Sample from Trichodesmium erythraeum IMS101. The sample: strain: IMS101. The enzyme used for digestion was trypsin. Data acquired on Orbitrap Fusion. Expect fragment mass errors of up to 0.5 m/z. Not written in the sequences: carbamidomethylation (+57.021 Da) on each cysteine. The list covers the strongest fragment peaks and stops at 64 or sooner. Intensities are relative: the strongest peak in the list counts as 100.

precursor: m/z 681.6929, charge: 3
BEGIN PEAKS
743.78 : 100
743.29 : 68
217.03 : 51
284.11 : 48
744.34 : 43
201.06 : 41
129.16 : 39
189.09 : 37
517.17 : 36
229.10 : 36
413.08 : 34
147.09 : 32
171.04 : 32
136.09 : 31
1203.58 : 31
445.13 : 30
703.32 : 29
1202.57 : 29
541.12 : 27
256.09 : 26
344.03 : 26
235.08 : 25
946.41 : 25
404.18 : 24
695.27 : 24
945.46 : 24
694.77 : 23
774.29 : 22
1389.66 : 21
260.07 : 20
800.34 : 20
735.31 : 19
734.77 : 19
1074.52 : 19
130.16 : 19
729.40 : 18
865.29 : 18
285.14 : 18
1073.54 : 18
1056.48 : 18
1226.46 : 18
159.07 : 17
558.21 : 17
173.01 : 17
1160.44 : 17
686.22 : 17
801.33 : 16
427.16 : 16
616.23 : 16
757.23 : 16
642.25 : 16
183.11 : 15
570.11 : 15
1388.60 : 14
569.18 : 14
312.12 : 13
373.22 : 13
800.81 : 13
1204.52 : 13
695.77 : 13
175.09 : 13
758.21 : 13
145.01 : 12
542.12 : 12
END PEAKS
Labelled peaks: y1 +K 147.09 | y2 +L 260.07 | y3 +L 373.22 | y6 +KVE 729.40 | y8 +TD 945.46 | y9 +Q 1073.54 | y10 +E 1202.57 | y11 +W 1388.60 | y11 2+ 695.27 | y12 2+ +P 743.78 | y13 2+ +L 800.34 | b2 +TD 217.03 | b4 +LD 445.13 | b5 +L 558.21 | y1-H2O 129.16 | b3-H2O 312.12 | b4-H2O 427.16 | a2 189.09 | immonium W 159.07
Best hit: TDLDLPWEQTDKVELLK, probability 0.99
Modified residues: none
Elemental formula: C92H147N21O31
Protein match: S-adenosylmethionine synthase (metK, Q10VU5)
Position in protein: 392-408
Species: Trichodesmium erythraeum